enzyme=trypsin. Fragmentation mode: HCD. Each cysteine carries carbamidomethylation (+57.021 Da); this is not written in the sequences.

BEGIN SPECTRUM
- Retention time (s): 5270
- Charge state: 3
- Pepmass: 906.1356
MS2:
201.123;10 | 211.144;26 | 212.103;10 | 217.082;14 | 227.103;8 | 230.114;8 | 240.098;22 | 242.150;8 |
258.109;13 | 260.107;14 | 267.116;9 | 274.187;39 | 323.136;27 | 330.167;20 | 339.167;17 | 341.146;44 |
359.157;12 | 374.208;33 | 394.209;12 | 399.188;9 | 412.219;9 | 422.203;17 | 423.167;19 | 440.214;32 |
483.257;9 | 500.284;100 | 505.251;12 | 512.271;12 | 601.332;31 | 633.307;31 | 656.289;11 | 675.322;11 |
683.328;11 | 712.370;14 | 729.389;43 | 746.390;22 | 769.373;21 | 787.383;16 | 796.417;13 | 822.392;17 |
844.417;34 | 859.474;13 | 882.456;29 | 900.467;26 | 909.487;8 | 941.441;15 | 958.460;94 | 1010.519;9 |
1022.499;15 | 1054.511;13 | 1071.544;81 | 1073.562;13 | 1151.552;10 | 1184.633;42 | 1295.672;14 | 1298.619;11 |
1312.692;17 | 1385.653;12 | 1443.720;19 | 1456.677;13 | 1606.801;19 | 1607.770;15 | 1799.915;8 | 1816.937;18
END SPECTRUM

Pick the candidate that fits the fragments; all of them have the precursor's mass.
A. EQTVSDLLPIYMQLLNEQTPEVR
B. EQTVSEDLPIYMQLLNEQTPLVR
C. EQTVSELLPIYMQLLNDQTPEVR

Final answer: C, EQTVSELLPIYMQLLNDQTPEVR. Match counts for b and y ions: 6 for A, 4 for B and 16 for C.

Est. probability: 99%
Peak annotations:
y2	274.187
y4	500.284
y5	601.332
y6	729.389
y7	844.417
y8	958.460
y9	1071.544
y10	1184.633
y11	1312.692
y12	1443.720
y13	1606.801
y15	1816.937
b2	258.109
b3	359.157
b7	787.383
b8	900.467
y4-NH3	483.257
y6-NH3	712.370
y8-NH3	941.441
y9-NH3	1054.511
y11-NH3	1295.672
y15-NH3	1799.915
b2-H2O	240.098
b3-H2O	341.146
b4-H2O	440.214
b6-H2O	656.289
b7-H2O	769.373
b8-H2O	882.456
a2	230.114
internal TV	201.123
internal LP	211.144
internal SE	217.082
internal PE	227.103
internal QL	242.150
internal MQ	260.107
internal SEL	330.167
internal PIY	374.208
internal PIYM	505.251
internal PIYMQ	633.307
internal PIYMQL	746.390